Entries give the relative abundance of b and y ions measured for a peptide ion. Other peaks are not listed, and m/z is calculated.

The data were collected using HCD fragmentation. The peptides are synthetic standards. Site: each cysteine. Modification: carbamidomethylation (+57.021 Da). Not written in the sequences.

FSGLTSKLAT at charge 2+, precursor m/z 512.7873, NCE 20
120.0655 441 y1
191.1026 173 y2
235.1077 681 b2
292.1292 229 b3
405.2133 333 b4
417.7396 87 b8^2
439.2531 361 y9^2
453.2582 330 b9^2
506.2609 226 b5
519.3137 305 y5
620.3614 969 y6
733.4454 142 y7
790.4669 999 y8
834.4720 238 b8
877.4989 256 y9
905.5091 505 b9

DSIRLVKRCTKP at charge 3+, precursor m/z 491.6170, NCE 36
116.0706 999 y1
203.0663 27 b2
236.6293 12 b4^2
244.1656 9 y2
472.2514 75 b4
484.8036 58 b8^2
579.3504 41 y9^2
585.3355 79 b5
615.3428 131 b10^2
635.8925 16 y10^2
679.3903 994 b11^2
684.4039 44 b6
789.4399 13 y6
812.4988 30 b7

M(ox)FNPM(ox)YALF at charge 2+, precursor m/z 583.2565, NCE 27
166.0863 999 y1
279.1703 403 y2
409.1540 231 b3
653.2422 436 b5
816.3055 457 b6
887.3427 745 b7
1000.4267 153 b8

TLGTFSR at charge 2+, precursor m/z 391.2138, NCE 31
175.1190 135 y1
215.1390 123 b2
262.1510 62 y2
272.1605 13 b3
409.2194 49 y3
510.2671 64 y4
567.2885 999 y5
680.3726 56 y6

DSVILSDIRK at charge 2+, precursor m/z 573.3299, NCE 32
147.1128 53 y1
203.0663 194 b2
302.1347 618 b3
303.2139 35 y2
309.6821 8 y5^2
366.2242 72 y6^2
415.2187 261 b4
416.2980 532 y3
422.7662 229 y7^2
472.3004 111 y8^2
515.8164 49 y9^2
528.3028 31 b5
531.3250 113 y4
615.3348 4 b6
618.3569 649 y5
730.3618 3 b7
731.4410 999 y6
844.5251 589 y7
943.5935 48 y8
999.5469 13 b9

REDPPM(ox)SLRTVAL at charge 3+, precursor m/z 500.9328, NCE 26
132.1019 383 y1
201.0926 8 b3^2
203.1390 205 y2
249.6190 33 b4^2
298.1454 193 b5^2
371.6631 66 b6^2
401.1779 476 b3
415.1791 24 b7^2
498.2307 265 b4
502.2839 22 y9^2
549.7717 36 b9^2
550.8102 42 y10^2
559.3562 51 y5
595.2834 56 b5
600.2955 171 b10^2
649.8297 616 b11^2
672.4403 31 y6
685.3483 999 b12^2
759.4723 272 y7
829.3509 16 b7
906.5077 71 y8

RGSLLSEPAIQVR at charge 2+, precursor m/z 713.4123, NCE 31
175.1190 580 y1
301.1619 48 b3
402.2459 49 y3
456.2509 49 b9^2
527.3300 58 b5
614.3621 70 b6
683.4199 956 y6
743.4046 999 b7
812.4625 60 y7
899.4945 236 y8
911.4945 434 b9
1012.5786 84 y9
1024.5786 492 b10
1152.6372 267 b11
1251.7056 254 b12
1269.7162 375 y12

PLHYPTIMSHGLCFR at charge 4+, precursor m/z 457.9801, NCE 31
174.6051 26 b3^2
175.1190 151 y1
211.1441 38 b2
256.1368 46 b4^2
322.1874 107 y2
348.2030 846 b3
355.1870 84 b6^2
395.1949 609 y6^2
438.7109 341 y7^2
440.2180 338 y11^3
482.2180 274 y3
504.2311 614 y8^2
511.2664 426 b4
552.2672 41 b14^3
560.7731 438 y9^2
595.3021 201 y4
611.2970 391 y10^2
652.3235 999 y5
659.8234 332 y11^2
709.3668 115 b6
741.3550 41 y12^2
789.3824 210 y6
876.4145 405 y7
1007.4550 300 y8

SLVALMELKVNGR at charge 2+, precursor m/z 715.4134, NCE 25
175.1190 127 y1
201.1234 444 b2
232.1404 76 y2
300.1918 365 b3
346.1833 246 y3
371.2289 379 b4
445.2518 411 y4
473.7606 101 y8^2
484.3130 354 b5
530.3026 168 y9^2
565.8212 652 y10^2
573.3467 408 y5
615.3535 833 b6
615.3553 833 y11^2
686.4308 353 y6
744.3961 141 b7
815.4734 495 y7
946.5139 999 y8
1059.5979 275 y9
1084.6434 136 b10
1130.6350 572 y10

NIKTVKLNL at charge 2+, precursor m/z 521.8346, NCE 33
132.1019 88 y1
228.1343 423 b2
229.1421 25 b4^2
246.1448 255 y2
342.7238 29 b6^2
356.2292 56 b3
359.2289 64 y3
399.2658 118 b7^2
408.2711 399 y7^2
456.2873 89 b8^2
457.2769 132 b4
464.8131 78 y8^2
487.3239 316 y4
556.3453 228 b5
586.3923 209 y5
684.4403 205 b6
687.4399 575 y6
797.5244 226 b7
815.5349 999 y7
911.5673 20 b8
928.6190 18 y8